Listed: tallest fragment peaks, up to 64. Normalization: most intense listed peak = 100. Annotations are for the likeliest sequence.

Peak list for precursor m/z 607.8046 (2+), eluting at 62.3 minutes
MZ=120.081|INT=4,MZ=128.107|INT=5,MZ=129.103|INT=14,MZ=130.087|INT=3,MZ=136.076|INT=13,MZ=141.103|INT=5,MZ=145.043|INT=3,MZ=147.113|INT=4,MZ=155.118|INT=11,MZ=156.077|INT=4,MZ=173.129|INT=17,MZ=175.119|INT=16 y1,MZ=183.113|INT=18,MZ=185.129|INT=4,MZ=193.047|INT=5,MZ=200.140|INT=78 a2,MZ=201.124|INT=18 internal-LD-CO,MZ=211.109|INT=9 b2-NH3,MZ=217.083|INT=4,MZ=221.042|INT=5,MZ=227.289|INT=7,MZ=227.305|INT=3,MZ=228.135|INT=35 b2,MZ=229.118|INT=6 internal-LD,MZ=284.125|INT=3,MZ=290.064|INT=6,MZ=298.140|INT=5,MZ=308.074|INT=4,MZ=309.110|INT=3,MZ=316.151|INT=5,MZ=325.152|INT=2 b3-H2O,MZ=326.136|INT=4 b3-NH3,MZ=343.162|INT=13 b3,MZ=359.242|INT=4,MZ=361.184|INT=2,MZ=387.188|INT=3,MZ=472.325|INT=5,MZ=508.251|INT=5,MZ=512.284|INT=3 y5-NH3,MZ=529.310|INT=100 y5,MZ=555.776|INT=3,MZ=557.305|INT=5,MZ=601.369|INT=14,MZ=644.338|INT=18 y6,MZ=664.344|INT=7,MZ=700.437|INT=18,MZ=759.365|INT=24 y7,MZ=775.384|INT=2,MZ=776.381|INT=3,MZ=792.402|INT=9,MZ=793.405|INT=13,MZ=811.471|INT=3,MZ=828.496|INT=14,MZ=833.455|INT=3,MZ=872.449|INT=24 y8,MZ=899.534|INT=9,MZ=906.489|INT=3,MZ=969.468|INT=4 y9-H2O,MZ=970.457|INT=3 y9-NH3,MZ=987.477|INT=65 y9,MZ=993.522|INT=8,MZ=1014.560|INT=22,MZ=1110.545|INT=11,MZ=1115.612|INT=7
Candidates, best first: {"NLDLDDPSAVR": "99%"}
Elemental formula: C50H83N15O20
Calculated monoisotopic mass: 1213.5939 Da
Precursor error: +0.6 ppm
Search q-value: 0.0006
Observed mass: 1213.595 Da
Stretches of unproven order: N1-L2, P7-V10

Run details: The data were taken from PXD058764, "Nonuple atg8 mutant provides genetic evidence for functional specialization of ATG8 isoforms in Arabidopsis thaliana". The sample under study is from Arabidopsis thaliana. The sample: strain: Col-0; material: seedlings, 7-day-old; extract: streptavidin pull-down of biotinylated proteins, on-bead trypsin digest. Proteins were proteolysed with trypsin. Setup: Orbitrap Exploris 480, HCD.